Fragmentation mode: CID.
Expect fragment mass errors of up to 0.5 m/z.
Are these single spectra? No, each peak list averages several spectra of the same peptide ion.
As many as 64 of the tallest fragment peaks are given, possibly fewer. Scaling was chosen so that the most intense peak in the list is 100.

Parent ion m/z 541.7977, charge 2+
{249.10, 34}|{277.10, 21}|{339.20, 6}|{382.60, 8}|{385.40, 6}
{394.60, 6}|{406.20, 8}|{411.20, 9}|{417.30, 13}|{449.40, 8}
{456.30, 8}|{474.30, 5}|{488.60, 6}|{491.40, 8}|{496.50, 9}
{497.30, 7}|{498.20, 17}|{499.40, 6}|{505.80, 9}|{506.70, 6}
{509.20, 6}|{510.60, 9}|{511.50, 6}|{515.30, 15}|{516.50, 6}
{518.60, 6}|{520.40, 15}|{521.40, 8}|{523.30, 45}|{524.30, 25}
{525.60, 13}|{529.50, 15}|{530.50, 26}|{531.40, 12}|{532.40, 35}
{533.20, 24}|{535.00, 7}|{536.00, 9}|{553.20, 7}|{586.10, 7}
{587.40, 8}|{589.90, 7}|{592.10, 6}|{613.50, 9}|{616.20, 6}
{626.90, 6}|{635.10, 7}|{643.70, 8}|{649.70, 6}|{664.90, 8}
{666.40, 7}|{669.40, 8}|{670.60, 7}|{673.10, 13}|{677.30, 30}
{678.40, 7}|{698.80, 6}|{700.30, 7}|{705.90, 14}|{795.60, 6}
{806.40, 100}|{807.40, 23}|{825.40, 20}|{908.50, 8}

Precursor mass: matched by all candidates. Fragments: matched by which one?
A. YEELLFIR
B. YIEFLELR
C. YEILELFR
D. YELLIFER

B
Matched b and y ion counts: 3 for A, 11 for B, 4 for C and 4 for D.

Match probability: 0.99
Labelled peaks: 806.40: y6 | 532.40: prec-H2O(2+) | 249.10: a2 | 677.30: y5 | 530.50: y4 | 807.40: y6 iso1 | 277.10: b2 | 417.30: y3 | 531.40: y4 iso1 | 406.20: b3 | 908.50: b7 | 666.40: b5 | 678.40: y5 iso1 | 553.20: b4